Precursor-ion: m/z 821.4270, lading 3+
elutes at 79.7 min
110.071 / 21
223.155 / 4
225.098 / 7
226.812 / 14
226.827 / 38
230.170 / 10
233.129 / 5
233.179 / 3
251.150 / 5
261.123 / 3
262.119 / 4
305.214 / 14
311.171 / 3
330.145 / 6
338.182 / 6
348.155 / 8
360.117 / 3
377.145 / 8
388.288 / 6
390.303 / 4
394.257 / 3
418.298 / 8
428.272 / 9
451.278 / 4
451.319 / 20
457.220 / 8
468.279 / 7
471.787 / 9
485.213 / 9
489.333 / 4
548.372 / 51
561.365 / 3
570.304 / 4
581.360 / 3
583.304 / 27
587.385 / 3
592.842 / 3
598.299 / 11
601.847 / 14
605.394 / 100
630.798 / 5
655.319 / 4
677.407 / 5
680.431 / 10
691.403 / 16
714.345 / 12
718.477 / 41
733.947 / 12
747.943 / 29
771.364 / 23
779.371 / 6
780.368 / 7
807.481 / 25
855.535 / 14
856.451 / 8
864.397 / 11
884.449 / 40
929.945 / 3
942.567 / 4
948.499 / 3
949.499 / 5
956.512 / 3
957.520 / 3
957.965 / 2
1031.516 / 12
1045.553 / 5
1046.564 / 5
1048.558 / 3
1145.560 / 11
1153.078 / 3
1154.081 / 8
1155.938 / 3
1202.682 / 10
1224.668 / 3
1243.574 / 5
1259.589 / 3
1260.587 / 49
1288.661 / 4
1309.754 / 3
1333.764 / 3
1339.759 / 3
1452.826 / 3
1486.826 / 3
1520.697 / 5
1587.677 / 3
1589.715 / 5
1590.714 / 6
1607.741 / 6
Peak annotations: y1 at 451.32; y2 at 548.37; y3 at 605.39; y4 at 718.48; y5 at 855.54; y5^2 at 428.27; y6 at 942.57; y6^2 at 471.79; y8 at 1202.68; y8^2 at 601.85; b1 at 468.28; b2 at 583.30; b3 at 714.35; b4 at 771.36; b5 at 884.45; b6 at 1031.52; b7 at 1145.56; b8 at 1260.59; b10 at 1520.70; b11 at 1607.74; y3-H2O at 587.39; y8-H2O^2 at 592.84; b11-H2O at 1589.72; b11-NH3 at 1590.71; a5 at 856.45; internal-HL-CO at 223.16; internal-SH at 225.10; internal-PY-CO at 233.13; internal-HL at 251.15; internal-PY at 261.12; internal-FN at 262.12; internal-PYS-H2O at 330.15; internal-SHL at 338.18; internal-PYS at 348.16; internal-FND at 377.15; internal-PYSH at 485.21; internal-PYSHL at 598.30; internal-PYSHLG at 655.32; Imm-H at 110.07; whole tag at 305.21
Proposed sequence: (tmtpro)-YDMGLFNDPYSHLGPK(tmtpro) (99%)
Precursor mass error: -0.2 ppm | Matched intensity: 65% | Backbone bonds with an ion: 14 of 15 | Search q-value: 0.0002

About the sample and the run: Proteins were cut into peptides with trypsin. MS instrument: Orbitrap Fusion Lumos.